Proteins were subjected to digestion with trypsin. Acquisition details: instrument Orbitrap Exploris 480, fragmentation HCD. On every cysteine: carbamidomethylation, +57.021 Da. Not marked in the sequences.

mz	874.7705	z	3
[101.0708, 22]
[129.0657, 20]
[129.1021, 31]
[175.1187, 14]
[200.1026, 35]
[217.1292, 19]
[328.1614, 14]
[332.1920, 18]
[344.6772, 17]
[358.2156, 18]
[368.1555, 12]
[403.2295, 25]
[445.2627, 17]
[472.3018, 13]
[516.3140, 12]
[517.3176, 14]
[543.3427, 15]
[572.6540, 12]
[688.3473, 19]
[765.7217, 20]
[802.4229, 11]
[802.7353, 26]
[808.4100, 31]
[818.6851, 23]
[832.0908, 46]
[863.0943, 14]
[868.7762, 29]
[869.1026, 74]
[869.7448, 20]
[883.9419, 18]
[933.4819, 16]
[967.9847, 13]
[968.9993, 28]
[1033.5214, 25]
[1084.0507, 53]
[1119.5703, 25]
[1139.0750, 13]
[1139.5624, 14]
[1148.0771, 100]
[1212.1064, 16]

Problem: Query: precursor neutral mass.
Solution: The m/z less the proton mass (1.00728), all multiplied by 3, is 2621.290 Da.

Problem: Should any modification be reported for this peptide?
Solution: No, nothing to report.

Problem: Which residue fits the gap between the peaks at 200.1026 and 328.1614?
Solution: The step is 128.0588; glutamine (Q) has residue mass 128.0586 and matches it.

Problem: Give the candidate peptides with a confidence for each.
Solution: GAAQGATEAVKQTLGLGEHDQDNRR
Estimated probability: 99%

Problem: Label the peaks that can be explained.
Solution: y1 = 175.12, y3 = 445.26, y5 = 688.35, y5^2 = 344.68, y15^2 = 883.94, y16^2 = 933.48, y17^2 = 969.00, y18^2 = 1033.52, y19^2 = 1084.05, y20^2 = 1119.57, y21^2 = 1148.08, y22^2 = 1212.11, y22^3 = 808.41, b2 = 129.07, b3 = 200.10, b4 = 328.16, b20^2 = 967.98, y21-18^2 = 1139.08, y21-17^2 = 1139.56, b5-17 = 368.16, a2 = 101.07, precursor-17^3 = 869.10